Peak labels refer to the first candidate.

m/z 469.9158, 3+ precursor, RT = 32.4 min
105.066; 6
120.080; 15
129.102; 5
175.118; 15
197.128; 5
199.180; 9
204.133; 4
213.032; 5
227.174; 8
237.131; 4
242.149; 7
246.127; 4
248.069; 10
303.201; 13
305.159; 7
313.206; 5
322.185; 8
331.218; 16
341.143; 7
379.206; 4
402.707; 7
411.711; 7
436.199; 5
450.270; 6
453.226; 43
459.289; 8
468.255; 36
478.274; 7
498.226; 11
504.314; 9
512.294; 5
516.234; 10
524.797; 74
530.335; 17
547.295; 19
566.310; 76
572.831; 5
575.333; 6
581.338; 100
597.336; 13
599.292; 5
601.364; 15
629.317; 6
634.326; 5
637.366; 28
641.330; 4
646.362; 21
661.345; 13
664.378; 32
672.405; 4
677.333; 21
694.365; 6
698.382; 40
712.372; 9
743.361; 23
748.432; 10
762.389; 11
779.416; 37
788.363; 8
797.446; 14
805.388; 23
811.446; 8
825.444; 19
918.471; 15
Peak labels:
175.118,y(1)
322.185,y(2)
453.226,y(3)
566.310,y(4)
779.416,y(6)
516.234,b(5)
629.317,b(6)
743.361,b(7)
305.159,y(2)-NH3
436.199,y(3)-NH3
762.389,y(6)-NH3
341.143,b(3)-NH3
498.226,b(5)-H2O
120.080,imm(F)
Match: NKDGTINVLMFR (very high)
Theoretical neutral mass: 1406.7340 Da; Error: -6.0 ppm; Matched intensity: 27%; Bonds covered: 7 of 11; From protein: Uncharacterized protein (PPAR00522_LOCUS7803, A0A7S0UTY2)

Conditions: The sample was taken from Polytomella sp. SAG 198.80. Experimental condition: strain: SAG 198.80; material: cells; medium: HBP medium with butyrate (1 gC/L); time: exponential growth phase. Protease used: trypsin. Data were collected on Q Exactive HF.